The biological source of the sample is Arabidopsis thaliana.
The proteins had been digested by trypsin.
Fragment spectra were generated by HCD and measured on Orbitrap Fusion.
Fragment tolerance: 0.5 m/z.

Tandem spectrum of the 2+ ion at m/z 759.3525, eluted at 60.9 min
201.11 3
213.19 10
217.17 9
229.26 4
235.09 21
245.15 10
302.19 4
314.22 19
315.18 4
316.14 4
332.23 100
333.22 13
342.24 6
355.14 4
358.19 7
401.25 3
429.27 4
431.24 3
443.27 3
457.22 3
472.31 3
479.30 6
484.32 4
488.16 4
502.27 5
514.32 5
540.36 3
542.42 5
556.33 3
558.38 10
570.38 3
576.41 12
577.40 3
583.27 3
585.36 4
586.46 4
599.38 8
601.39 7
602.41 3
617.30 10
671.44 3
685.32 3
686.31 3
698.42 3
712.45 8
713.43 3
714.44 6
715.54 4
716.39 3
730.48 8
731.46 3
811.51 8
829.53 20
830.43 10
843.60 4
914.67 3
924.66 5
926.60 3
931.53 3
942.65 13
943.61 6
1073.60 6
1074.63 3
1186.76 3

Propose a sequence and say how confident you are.
IVEGDAEDLPFPTD (confidence 0.99)

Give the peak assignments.
  235.09 y2
  332.23 y3
  479.30 y4
  576.41 y5
  213.19 b2
  342.24 b3
  514.32 b5
  585.36 b6
  714.44 b7
  829.53 b8
  942.65 b9
  1186.76 b11
  217.17 y2-H2O
  558.38 y5-H2O
  671.44 y6-H2O
  811.51 b8-H2O
  314.22 a3 or y3-H2O
  577.40 y5 iso1
  715.54 b7 iso1
  830.43 b8 iso1
  943.61 b9 iso1

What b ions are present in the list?
b2, b3, b5, b6, b7, b8, b9 and b11.

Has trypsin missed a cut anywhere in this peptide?
Count: 0.